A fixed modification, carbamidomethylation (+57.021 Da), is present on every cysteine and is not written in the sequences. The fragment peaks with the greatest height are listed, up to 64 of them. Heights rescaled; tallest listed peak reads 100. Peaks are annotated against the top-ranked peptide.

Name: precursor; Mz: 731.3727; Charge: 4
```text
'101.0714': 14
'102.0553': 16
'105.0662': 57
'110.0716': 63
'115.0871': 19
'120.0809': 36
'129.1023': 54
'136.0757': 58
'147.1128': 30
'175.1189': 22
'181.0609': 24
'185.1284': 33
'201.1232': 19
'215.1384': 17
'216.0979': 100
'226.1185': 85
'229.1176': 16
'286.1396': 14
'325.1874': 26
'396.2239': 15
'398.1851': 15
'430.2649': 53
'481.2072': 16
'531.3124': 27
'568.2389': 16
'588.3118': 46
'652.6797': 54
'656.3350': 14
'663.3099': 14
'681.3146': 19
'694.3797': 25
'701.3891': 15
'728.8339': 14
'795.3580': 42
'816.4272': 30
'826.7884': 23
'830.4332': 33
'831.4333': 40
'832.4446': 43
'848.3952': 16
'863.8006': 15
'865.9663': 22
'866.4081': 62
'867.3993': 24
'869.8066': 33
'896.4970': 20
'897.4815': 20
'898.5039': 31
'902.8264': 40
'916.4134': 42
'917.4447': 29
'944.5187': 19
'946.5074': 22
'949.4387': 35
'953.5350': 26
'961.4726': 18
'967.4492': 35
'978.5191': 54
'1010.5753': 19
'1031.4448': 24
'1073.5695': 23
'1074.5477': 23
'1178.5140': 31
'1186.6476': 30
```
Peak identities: y1 147.1128, y4 430.2649, y5 531.3124, y6 694.3797, y7 831.4333, y8 944.5187, y9 1073.5695, y10 1186.6476, y10+++ 396.2239, y14++ 816.4272, y15++ 865.9663, y17++ 978.5191, y17+++ 652.6797, b4 481.2072, b5 568.2389, b6 681.3146, b7 795.3580, b7++ 398.1851, b8 866.4081, b9 967.4492, y1-H2O 129.1023, b6-H2O 663.3099, b8-H2O 848.3952, b9-H2O 949.4387, int(SL) 201.1232, int(PQ) 226.1185, int(TPS) 286.1396, int(PQV) 325.1874, Imm-Q 101.0714, Imm-E 102.0553, Imm-H 110.0716, Imm-Y 136.0757
Possible peptides:
#1 VDHESLNATPQVAM(ox)QVLEIHYTPSVK [99%]
Modified residues: oxidation on M14 | Formula: C128H204N34O42S | Monoisotopic mass: 2921.4593 Da | Precursor mass error: +0.8 ppm | Matched intensity: 53% | Bond coverage: 16 of 25 | Species: Mus musculus | Order not fixed by the main ion series: V1-E4, P10-Q11, A13-V16, P23-V25

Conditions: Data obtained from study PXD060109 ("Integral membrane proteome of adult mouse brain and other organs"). Sampled organism(s): Mus musculus. Digestion protease: trypsin.